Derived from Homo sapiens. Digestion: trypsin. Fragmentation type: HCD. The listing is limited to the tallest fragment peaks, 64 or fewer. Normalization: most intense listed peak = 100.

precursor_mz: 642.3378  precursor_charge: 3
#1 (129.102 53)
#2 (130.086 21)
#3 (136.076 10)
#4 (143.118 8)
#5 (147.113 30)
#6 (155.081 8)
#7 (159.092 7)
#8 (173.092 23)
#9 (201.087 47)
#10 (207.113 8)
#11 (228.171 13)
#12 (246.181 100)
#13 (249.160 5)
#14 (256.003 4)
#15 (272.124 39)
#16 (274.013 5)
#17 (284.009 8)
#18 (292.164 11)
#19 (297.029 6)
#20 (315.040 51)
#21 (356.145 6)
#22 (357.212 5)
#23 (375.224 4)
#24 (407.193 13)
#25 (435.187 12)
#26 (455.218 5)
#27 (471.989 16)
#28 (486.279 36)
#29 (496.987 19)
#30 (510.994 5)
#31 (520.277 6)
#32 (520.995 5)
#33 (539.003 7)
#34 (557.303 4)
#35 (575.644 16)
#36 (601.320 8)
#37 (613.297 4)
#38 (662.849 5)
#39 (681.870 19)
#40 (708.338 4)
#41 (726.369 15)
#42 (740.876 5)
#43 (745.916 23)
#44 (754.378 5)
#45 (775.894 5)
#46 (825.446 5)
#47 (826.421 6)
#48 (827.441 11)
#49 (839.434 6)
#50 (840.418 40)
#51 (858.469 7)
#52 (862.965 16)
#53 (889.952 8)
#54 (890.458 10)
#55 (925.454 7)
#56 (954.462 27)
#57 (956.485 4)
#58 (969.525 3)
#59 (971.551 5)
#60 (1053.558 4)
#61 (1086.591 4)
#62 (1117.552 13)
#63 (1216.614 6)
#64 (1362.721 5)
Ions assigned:
y1-H2O	129.102
y1-NH3	130.086
immonium Y	136.076
y1	147.113
a2	173.092
b2	201.087
y2-H2O	228.171
y2	246.181
b3	272.124
internal-YK	292.164
internal-PEE	356.145
y3-H2O	357.212
y3	375.224
a4	407.193
b4	435.187
y8^2	486.279
internal-KYID	520.277
y14^3	575.644
y5	601.320
b11^2	662.849
y11^2	681.870
b6-H2O	708.338
y12^2	745.916
b13^2	775.894
y13^2	827.441
b7	839.434
b14^2	840.418
y7	858.469
y14^2	862.965
b15^2	889.952
b15^2 iso1	890.458
b8	954.462
y8	971.551
y11	1362.721
Leading candidate: AEAYKYIDITRPEEVK
Confidence in the match: 99%
Also possible: none close
Mods: none; Precursor mass error: -1.4 ppm; Source protein: Reticulon-1 (RTN1, Q16799); Taxon: Homo sapiens; Precursor neutral mass: 1923.992 Da; Order taken from the database: A1-E2, Y6-I7, T10-R11, P12-E13